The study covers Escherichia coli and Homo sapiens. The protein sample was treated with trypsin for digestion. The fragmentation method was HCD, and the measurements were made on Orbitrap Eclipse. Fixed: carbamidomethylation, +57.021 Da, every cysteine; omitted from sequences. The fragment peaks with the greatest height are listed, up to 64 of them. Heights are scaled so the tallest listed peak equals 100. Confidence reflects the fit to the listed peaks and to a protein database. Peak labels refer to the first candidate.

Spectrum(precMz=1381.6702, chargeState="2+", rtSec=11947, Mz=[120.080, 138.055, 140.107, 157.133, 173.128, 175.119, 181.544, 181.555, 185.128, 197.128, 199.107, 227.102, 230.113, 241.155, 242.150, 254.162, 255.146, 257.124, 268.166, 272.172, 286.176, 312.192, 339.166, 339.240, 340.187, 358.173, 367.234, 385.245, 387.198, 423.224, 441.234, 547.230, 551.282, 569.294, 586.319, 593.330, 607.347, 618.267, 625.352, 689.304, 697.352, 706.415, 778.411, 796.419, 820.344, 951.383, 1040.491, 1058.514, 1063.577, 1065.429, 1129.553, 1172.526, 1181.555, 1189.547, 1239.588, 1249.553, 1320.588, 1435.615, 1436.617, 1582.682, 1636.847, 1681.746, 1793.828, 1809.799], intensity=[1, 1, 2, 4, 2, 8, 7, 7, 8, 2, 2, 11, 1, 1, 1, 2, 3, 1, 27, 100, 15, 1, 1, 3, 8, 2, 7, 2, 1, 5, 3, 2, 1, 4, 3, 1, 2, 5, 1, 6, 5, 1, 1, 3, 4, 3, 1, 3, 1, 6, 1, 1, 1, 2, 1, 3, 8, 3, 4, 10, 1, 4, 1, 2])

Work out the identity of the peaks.
y1 (175.119); y2 (272.172); y3 (387.198); y4 (547.230); y5 (618.267); y6 (689.304); y7 (820.344); y8 (951.383); y9 (1065.429); y10 (1249.553); y11 (1320.588); y12 (1435.615); y13 (1582.682); y14 (1681.746); y15 (1809.799); y20++ (1189.547); b2 (185.128); b3 (286.176); b4 (385.245); y2-H2O (254.162); y2-NH3 (255.146); b3-H2O (268.166); b4-H2O (367.234); b6-H2O (593.330); b7-H2O (706.415); b10-H2O (1063.577); a2 (157.133); int(VP) (197.128); int(PE-CO) (199.107); int(PE) (227.102); int(TQ) (230.113); int(QQ) (257.124); int(PEL) (340.187); int(TQQ) (358.173); int(PELT) (441.234); int(PELTQ) (569.294); int(PELTQQ) (697.352); imm F (120.080); y12 13C (1436.617)

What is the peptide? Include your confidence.
ALTVPELTQQVFDAK[Propionyl]NMMAACDPR, highly likely, 90%

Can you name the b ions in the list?
b2, b3 and b4.